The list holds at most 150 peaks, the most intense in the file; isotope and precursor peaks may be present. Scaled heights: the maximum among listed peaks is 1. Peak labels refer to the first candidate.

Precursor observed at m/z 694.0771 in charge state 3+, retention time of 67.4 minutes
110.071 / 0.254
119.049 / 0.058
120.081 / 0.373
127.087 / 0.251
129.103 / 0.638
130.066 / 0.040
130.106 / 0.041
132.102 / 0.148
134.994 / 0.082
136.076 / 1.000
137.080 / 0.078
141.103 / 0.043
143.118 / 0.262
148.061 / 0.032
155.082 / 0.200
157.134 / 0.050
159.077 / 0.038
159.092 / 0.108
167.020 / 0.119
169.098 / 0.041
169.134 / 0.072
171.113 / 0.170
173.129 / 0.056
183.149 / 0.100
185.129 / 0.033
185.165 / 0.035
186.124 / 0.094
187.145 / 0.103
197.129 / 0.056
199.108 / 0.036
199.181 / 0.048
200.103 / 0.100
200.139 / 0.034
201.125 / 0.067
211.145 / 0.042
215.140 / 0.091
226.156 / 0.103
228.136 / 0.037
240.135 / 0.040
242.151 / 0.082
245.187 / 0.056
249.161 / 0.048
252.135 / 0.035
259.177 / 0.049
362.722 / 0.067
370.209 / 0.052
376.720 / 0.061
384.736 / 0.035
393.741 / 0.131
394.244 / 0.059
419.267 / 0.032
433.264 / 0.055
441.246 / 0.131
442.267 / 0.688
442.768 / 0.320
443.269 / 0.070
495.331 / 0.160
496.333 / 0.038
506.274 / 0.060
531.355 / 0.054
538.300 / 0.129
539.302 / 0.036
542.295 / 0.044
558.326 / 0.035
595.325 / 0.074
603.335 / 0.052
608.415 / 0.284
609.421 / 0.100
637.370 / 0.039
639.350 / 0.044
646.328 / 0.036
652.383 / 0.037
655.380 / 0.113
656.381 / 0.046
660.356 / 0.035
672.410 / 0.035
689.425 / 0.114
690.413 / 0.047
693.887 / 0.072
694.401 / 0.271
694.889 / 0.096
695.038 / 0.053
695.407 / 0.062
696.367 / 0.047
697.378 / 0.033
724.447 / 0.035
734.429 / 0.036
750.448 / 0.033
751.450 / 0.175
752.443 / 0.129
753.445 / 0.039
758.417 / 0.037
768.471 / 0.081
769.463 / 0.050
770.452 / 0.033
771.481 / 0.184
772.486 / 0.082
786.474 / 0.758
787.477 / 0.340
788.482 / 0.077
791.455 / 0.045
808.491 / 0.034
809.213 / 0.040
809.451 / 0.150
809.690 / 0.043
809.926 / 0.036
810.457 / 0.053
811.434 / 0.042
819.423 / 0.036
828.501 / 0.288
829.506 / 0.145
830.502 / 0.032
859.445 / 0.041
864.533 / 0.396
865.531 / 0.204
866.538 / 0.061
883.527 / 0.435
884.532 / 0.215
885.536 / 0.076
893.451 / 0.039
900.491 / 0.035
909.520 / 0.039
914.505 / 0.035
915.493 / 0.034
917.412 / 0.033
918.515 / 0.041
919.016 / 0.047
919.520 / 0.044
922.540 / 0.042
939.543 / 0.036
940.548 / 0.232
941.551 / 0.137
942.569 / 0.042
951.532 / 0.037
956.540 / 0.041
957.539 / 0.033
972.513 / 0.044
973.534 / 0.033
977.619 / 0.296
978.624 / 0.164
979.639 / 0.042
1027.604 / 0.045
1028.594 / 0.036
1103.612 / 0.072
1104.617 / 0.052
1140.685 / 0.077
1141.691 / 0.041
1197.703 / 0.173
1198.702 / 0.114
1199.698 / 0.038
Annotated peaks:
127.087,internal GP-CO
132.102,y1
136.076,immonium Y
137.080,immonium Y isotope
143.118,a2
155.082,internal GP
157.134,internal IA-CO
159.077,internal GT
171.113,b2
185.129,internal IA
186.124,internal KG
187.145,internal TL-CO
197.129,internal TL-H2O
200.103,internal AQ
215.140,internal TL
226.156,internal PK
242.151,b3
245.187,y2
252.135,internal GPP
370.209,b4
384.736,y8-H2O++
393.741,y8++
394.244,y8++ isotope
433.264,y9-H2O++
441.246,internal PGTGK
442.267,y9++
442.768,y9++ isotope
443.269,y9++ 2nd isotope
495.331,internal PKGVL
496.333,internal PKGVL isotope
531.355,y5
538.300,internal PPGTGK
539.302,internal PPGTGK isotope
542.295,internal PGTGKT
608.415,internal PKGVLL
609.421,internal PKGVLL isotope
652.383,b7
689.425,y7
734.429,b8-NH3
751.450,b8
768.471,y8-H2O
786.474,y8
787.477,y8 isotope
788.482,y8 2nd isotope
864.533,b9
865.531,b9 isotope
866.538,b9 2nd isotope
883.527,y9
884.532,y9 isotope
885.536,y9 2nd isotope
909.520,b19-H2O++
922.540,y10-H2O
940.548,y10
941.551,y10 isotope
977.619,b10
978.624,b10 isotope
1103.612,y11
1104.617,y11 isotope
1140.685,b11
1141.691,b11 isotope
1197.703,b12
1198.702,b12 isotope
1199.698,b12 2nd isotope
Candidates, best first:
- GIAQPKGVLLYGPPGTGKTLL, 99%
Mods: none; Elemental formula: C97H162N24O26; Precursor error: +0.1 ppm; Bond coverage: 14 of 20; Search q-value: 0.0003; Protein: 26S proteasome regulatory subunit 8 (PSMC5, P62195); Stretches of unproven order: G1-I2, P5-G7, G15-T16, G17-T19

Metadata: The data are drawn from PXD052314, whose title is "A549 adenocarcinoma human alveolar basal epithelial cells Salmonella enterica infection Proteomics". Species in the dataset: Escherichia coli and Homo sapiens. Experimental condition: strain: A549; material: cells. The peptides were not produced by a protease digestion step. Spectra were recorded on Orbitrap Exploris 480 using HCD fragmentation.